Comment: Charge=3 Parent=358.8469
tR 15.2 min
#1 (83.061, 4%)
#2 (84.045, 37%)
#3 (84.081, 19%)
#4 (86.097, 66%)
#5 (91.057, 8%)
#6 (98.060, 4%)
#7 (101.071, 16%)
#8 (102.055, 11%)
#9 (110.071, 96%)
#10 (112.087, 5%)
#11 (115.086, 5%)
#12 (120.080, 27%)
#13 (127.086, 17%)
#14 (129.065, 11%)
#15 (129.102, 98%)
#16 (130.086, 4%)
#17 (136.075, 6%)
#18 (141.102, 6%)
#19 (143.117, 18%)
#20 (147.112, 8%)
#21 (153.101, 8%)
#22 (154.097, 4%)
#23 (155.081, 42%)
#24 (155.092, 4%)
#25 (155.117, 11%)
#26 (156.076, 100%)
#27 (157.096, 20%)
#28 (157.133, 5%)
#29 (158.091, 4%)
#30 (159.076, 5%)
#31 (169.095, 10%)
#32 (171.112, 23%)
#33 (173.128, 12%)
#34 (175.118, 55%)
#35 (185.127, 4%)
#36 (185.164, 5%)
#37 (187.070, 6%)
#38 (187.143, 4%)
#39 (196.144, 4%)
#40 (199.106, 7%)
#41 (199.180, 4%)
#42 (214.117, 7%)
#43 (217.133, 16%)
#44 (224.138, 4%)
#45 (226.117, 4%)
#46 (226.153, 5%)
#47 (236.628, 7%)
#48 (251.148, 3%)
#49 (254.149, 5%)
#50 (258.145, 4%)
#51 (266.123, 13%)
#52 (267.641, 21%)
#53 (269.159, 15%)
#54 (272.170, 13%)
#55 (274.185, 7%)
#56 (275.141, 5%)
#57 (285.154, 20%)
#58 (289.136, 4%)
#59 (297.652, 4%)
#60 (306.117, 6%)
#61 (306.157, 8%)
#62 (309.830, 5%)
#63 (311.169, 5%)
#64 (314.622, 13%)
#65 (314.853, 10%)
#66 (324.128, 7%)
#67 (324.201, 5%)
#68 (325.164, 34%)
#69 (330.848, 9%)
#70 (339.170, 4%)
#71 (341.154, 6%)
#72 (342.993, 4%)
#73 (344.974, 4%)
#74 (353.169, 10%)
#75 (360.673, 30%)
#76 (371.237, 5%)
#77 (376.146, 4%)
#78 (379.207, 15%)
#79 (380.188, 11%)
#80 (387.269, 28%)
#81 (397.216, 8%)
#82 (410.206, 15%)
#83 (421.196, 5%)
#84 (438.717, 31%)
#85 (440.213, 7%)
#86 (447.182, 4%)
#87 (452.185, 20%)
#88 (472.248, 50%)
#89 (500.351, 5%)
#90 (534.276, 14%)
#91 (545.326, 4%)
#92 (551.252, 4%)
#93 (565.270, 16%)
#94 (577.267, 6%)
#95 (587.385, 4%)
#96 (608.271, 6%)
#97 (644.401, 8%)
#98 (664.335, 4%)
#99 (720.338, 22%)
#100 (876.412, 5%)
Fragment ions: 156.076: y1 +H | 269.159: y2 +L | 397.216: y3 +Q | 534.276: y4 +H | 267.641: y4++ | 720.338: y6 +GE | 360.673: y6++ | 410.206: y7++ +V | 438.717: y8++ +G | 325.164: y9+++ +P | 199.106: b2 +TP | 251.148: y2-H2O | 379.207: y3-H2O | 380.188: y3-NH3 | 171.112: a2 | 353.169: prec-NH3+++ | 214.117: int. GVG | 254.149: int. PGV | 306.117: int. GEH-H2O | 311.169: int. PGVG | 324.128: int. GEH | 440.213: int. PGVGE | 452.185: int. GEHQ | 577.267: int. PGVGEH | 84.045: immonium E-H2O | 86.097: immonium L/I | 101.071: immonium Q | 102.055: immonium E | 110.071: immonium H
Candidates, best first:
1) TPGVGEHQLH 99%
PTMs: none; Chemical formula: C46H71N15O15; Matched intensity: 46%; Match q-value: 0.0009; Neutral mass: 1073.519 Da; Cleavage: one end was not made by the enzyme; Stretches of unproven order: G5-E6

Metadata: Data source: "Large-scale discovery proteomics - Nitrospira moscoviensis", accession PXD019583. This one is from Nitrospira moscoviensis. Enzyme: trypsin. Mass spectrometer used: Q Exactive.